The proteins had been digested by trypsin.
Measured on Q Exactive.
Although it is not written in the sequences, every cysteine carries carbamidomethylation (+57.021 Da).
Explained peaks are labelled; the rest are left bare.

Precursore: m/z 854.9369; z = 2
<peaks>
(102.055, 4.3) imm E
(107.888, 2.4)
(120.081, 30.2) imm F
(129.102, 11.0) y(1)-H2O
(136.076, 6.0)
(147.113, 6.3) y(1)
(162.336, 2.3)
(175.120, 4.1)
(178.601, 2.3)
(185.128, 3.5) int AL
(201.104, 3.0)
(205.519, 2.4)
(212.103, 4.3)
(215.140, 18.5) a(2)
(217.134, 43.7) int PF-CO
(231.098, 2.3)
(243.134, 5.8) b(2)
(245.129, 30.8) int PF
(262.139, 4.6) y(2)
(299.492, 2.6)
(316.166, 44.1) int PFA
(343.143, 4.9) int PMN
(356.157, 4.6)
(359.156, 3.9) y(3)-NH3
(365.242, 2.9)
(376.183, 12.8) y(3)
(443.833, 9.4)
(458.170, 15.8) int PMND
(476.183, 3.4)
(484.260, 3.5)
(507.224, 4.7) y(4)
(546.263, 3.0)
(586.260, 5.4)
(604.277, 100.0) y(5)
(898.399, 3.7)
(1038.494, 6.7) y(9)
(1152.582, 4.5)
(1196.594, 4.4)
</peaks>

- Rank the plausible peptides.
  IEPFALTFSVPMNDK (99%)

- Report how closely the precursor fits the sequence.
  Calculated m/z: 854.9344; error: +3.0 ppm.

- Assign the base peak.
  What appears at m/z 604.277 is y(5), namely the last 5 residues (PMNDK), charge 1+.